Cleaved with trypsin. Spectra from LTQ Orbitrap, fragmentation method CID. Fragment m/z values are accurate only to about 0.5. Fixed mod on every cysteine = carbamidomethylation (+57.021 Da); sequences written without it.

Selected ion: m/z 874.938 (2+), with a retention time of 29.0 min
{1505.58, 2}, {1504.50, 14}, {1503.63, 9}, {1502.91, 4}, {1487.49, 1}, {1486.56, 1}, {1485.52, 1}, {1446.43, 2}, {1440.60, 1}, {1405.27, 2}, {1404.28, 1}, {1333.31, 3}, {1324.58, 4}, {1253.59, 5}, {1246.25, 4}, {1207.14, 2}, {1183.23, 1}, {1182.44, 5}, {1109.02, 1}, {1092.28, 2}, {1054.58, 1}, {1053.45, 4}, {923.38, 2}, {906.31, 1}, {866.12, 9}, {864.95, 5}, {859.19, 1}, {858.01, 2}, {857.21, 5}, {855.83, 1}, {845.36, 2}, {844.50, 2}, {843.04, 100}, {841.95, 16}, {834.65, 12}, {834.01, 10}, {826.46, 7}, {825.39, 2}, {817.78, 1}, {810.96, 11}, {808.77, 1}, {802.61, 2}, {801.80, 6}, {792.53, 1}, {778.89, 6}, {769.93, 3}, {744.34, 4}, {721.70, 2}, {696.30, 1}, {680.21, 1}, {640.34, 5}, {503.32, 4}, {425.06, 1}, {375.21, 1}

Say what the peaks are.
503.32 is y4, 640.34 is y5 +H, 826.46 is y6 +W, 1053.45 is y8 +NI, 1182.44 is y9 +E, 1253.59 is y10 +A, 1324.58 is y11 +A, 744.34 is y12^2+ +Y, 1246.25 is b10, 1333.31 is b11 +S, 801.80 is b13^2+ +IR, 866.12 is precursor-H2O^2+, 1054.58 is y8 13C

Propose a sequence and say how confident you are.
- NM[Oxidation]YAAENIWHSIRK - 99%

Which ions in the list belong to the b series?
b10, b11 and b13.

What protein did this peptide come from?
Aldehyde-alcohol dehydrogenase (C8U37_1337, A0A2T5I843), residues 81 to 94.

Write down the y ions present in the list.
y4, y5, y6, y8, y9, y10, y11 and y12.

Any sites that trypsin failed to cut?
Missed after R13; count 1.